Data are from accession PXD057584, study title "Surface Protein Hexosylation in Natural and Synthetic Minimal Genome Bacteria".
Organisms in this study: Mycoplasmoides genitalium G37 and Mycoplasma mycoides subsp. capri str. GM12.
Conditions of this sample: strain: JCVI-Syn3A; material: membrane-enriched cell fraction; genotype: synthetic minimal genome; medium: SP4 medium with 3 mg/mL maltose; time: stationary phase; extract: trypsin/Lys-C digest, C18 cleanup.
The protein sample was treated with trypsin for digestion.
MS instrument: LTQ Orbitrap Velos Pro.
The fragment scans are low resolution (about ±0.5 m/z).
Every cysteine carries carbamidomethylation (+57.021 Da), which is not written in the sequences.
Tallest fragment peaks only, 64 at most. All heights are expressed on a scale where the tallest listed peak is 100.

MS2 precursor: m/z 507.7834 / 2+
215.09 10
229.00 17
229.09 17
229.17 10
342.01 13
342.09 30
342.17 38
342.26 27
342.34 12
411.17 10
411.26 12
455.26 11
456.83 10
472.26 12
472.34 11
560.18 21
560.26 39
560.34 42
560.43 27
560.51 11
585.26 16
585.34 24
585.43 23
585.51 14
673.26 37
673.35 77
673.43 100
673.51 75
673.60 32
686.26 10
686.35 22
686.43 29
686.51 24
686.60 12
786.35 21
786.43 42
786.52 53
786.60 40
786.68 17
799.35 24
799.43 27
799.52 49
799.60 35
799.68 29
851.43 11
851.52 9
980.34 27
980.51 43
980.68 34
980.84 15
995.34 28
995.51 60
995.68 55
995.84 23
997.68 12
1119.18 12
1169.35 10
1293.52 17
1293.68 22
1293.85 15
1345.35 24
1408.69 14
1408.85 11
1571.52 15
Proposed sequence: NNLLDNALK (probable)
Mods: none; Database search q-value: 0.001; From protein: Uncharacterized protein (TS59_0714, A0AAE2EIU9); Precursor neutral mass: 1013.552 Da
Peaks accounted for:
215.09 10 none
229.00 17 none
229.09 17 b_2
229.17 10 none
342.01 13 none
342.09 30 none
342.17 38 b_3
342.26 27 none
342.34 12 none
411.17 10 none
411.26 12 none
455.26 11 b_4
456.83 10 none
472.26 12 none
472.34 11 none
560.18 21 none
560.26 39 none
560.34 42 y_5
560.43 27 none
560.51 11 none
585.26 16 none
585.34 24 none
585.43 23 none
585.51 14 none
673.26 37 none
673.35 77 none
673.43 100 y_6
673.51 75 none
673.60 32 none
686.26 10 none
686.35 22 none
686.43 29 none
686.51 24 none
686.60 12 none
786.35 21 none
786.43 42 none
786.52 53 y_7
786.60 40 none
786.68 17 none
799.35 24 none
799.43 27 none
799.52 49 none
799.60 35 none
799.68 29 none
851.43 11 b_8-NH3
851.52 9 none
980.34 27 none
980.51 43 none
980.68 34 none
980.84 15 none
995.34 28 none
995.51 60 none
995.68 55 none
995.84 23 none
997.68 12 none
1119.18 12 none
1169.35 10 none
1293.52 17 none
1293.68 22 none
1293.85 15 none
1345.35 24 none
1408.69 14 none
1408.85 11 none
1571.52 15 none